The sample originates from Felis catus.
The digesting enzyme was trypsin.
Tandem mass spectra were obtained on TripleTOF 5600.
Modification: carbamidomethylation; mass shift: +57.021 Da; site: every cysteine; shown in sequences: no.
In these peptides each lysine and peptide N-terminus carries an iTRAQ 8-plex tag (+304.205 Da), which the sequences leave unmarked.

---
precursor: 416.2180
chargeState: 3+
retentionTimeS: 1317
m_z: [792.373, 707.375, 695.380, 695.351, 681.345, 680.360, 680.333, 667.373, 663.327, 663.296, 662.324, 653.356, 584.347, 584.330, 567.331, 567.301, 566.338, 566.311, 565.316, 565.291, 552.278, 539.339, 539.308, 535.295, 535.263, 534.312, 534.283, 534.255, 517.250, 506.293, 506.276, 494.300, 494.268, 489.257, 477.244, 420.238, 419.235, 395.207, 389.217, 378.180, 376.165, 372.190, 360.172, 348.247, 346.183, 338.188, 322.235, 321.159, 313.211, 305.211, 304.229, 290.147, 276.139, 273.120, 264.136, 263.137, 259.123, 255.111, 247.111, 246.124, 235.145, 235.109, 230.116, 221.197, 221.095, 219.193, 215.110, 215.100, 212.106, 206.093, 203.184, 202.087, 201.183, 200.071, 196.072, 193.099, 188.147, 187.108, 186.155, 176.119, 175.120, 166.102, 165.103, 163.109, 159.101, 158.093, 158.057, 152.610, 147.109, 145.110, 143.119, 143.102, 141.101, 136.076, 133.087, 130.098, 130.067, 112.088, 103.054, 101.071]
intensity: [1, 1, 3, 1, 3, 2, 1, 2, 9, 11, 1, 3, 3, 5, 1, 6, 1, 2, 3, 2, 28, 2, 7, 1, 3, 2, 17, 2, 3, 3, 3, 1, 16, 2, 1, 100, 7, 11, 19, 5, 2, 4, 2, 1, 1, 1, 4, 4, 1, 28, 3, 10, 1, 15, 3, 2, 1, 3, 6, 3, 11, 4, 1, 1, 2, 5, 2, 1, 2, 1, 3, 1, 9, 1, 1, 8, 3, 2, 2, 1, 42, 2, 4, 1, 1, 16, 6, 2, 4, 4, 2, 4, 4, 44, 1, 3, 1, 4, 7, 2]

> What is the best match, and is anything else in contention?
* DFQYVDR: 99%

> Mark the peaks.
- 101.071: imm. Q
- 112.088: imm. R-NH3
- 136.076: imm. Y
- 158.093: y1-NH3
- 175.120: y1
- 273.120: y2-NH3
- 290.147: y2
- 305.211: tag ion
- 372.190: y3-NH3
- 389.217: y3
- 420.238: b1
- 539.308: a2
- 552.278: y4
- 567.301: b2
- 662.324: y5-H2O
- 667.373: a3
- 680.333: y5
- 695.380: b3

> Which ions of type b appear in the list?
b1, b2 and b3.